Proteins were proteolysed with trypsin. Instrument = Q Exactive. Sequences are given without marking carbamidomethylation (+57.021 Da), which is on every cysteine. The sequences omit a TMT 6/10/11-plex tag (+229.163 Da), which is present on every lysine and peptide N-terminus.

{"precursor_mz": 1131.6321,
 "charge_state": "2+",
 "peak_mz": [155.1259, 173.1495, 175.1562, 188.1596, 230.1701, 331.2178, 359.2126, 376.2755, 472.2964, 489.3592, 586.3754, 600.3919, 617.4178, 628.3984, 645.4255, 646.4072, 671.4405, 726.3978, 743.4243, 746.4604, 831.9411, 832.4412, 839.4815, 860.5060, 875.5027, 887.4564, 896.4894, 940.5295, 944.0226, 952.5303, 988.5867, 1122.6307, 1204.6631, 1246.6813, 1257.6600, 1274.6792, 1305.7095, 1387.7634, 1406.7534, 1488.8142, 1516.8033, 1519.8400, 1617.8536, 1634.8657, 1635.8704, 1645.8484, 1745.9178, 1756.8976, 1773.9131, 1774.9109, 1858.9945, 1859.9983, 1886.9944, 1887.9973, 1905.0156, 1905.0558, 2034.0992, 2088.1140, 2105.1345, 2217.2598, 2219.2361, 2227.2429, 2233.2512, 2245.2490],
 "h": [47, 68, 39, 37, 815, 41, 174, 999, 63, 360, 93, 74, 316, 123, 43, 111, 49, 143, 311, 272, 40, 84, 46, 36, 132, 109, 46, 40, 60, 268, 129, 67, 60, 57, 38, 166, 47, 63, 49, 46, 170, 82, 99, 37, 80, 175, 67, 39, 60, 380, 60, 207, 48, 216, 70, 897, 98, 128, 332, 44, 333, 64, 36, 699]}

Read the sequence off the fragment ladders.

Precursor m/z 1131.6321, charge 2+, neutral mass 2261.250 Da.

The y series goes from the C-terminus, and its starting value is water plus a proton (19.018):
y1 376.2755: +357.2577 = K(+229.16)
y2 489.3592: +113.0837 = L/I
y3 617.4178: +128.0586 = Q
y4 746.4604: +129.0426 = E
y5 875.5027: +129.0423 = E
y6 988.5867: +113.0840 = L/I
y8 1204.6631: +216.0764 = a gap that could be D + T, or E + S
y9 1305.7095: +101.0464 = T
y10 1406.7534: +101.0439 = T
y11 1519.8400: +113.0866 = L/I
y12 1634.8657: +115.0257 = D
How far from the last y ion to MH+? 627.39 = an open gap

b series, read from the N-terminus, starting from a proton (1.007):
b1 359.2126: +358.2053 = E with the terminal +229.16
b2 472.2964: +113.0838 = L/I
b3 628.3984: +156.1020 = R
b4 743.4243: +115.0259 = D
b(n) 1274.6792: +531.2549 = an open gap
b(n) 1387.7634: +113.0842 = L/I
b(n) 1516.8033: +129.0399 = E
b(n) 1645.8484: +129.0451 = E
b(n) 1773.9131: +128.0647 = Q
b(n) 1886.9944: +113.0813 = L/I
Subtract the last b ion from the whole peptide (MH+, less water): 357.25 = K(+229.16)

Sequence with mass gaps: ELRDLTT[216.0764]LEEQLK. Leu and Ile weigh the same, so both are written L.

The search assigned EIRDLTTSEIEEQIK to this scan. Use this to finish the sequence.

The gap of 216.0764 is SE, calculated 216.075.
Its calculated mass is 2261.252 Da, and the precursor gives 2261.250.

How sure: 0.99
Assignments:
| m/z | ion |
|---|---|
| 376.2755 | y1 |
| 230.1701 | tag ion |
| 489.3592 | y2 |
| 617.4178 | y3 |
| 743.4243 | b4 |
| 746.4604 | y4 |
| 952.5303 | y14^2 |
| 1645.8484 | b12 |
| 359.2126 | b1 |
| 1516.8033 | b11 |
| 1274.6792 | b9 |
| 726.3978 | b4-NH3 |
| 875.5027 | y5 |
| 988.5867 | y6 |
| 628.3984 | b3 |
| 887.4564 | b13^2 |
| 1617.8536 | y12-NH3 |
| 1519.8400 | y11 |
| 1122.6307 | precursor-H2O^2 |
| 1745.9178 | a13 |
| 472.2964 | b2 |
| 1387.7634 | b10 |
| 1204.6631 | y8 |
| 1858.9945 | a14 |
| 1773.9131 | b13 |
| 944.0226 | y14-NH3^2 |
| 1246.6813 | a9 |
| 1406.7534 | y10 |
| 1886.9944 | b14 |
| 1305.7095 | y9 |
| 839.4815 | b5-NH3 |
| 1488.8142 | a11 |
| 331.2178 | a1 |
| 940.5295 | b6-NH3 |
| 1257.6600 | b9-NH3 |
| 1634.8657 | y12 |